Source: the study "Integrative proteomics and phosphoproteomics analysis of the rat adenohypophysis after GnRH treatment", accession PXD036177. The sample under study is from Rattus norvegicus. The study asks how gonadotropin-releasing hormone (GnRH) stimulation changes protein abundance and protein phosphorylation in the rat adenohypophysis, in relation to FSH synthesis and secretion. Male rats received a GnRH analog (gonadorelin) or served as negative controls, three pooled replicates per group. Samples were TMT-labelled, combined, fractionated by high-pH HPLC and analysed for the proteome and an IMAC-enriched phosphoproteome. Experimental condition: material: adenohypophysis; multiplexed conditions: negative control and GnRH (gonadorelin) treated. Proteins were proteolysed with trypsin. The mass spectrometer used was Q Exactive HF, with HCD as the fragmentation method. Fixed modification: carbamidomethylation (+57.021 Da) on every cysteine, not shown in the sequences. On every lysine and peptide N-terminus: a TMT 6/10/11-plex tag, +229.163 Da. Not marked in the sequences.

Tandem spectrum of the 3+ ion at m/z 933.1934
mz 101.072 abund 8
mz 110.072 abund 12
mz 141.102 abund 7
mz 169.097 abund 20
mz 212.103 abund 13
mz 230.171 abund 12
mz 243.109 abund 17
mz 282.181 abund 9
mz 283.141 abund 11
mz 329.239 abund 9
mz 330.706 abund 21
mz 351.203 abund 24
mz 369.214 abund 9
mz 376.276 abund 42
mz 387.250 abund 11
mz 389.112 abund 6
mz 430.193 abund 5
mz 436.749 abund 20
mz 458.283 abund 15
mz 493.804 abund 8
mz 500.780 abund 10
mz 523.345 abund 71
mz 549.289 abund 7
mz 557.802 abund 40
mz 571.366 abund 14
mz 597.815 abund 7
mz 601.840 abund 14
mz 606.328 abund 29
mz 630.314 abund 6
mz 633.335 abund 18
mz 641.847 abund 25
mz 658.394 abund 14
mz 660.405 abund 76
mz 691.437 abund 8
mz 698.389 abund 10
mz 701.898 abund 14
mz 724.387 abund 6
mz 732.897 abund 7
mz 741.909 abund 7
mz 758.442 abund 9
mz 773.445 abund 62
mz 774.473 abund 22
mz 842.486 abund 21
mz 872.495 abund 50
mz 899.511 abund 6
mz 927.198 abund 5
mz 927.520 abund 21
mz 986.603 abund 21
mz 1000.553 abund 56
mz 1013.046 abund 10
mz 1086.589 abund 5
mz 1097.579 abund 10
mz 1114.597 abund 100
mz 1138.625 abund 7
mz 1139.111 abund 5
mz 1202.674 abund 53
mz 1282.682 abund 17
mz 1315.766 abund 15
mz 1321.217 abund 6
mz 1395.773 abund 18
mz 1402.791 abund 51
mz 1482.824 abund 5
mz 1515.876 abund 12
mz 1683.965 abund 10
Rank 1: VELSDVQNPAISISENVLHFK
Posterior probability: 99%
Chemical formula: C120[13C]8H207N29[15N]2O38 | Monoisotopic mass: 2796.5427 Da | Error: +5.6 ppm | Matched intensity: 72% | Source protein: Very-long-chain (3R)-3-hydroxyacyl-CoA dehydratase (Hacd3, A6J5D7) | Neutral mass: 2796.558 Da
What each peak is: immonium Q at 101.072, immonium H at 110.072, PA-CO internal at 141.102, PA internal at 169.097, NP internal at 212.103, tag ion at 230.171, QN internal at 243.109, PAI internal at 282.181, NPA internal at 283.141, b1 at 329.239, y3²⁺ at 330.706, PAIS internal at 369.214, y1 at 376.276, y4²⁺ at 387.250, SDVQ internal at 430.193, b2 at 458.283, y6²⁺ at 493.804, y2 at 523.345, b3 at 571.366, y8²⁺ at 601.840, b4 at 658.394, y3 at 660.405, y10²⁺ at 701.898, y11²⁺ at 758.442, y13²⁺ at 842.486, b6 at 872.495, y14²⁺ at 899.511, precursor-NH3³⁺ at 927.520, y6 at 986.603, b7 at 1000.553, b8-NH3 at 1097.579, b8 at 1114.597, y8 at 1202.674, b10 at 1282.682, y9 at 1315.766, b11 at 1395.773, y10 at 1402.791, y11 at 1515.876, y13 at 1683.965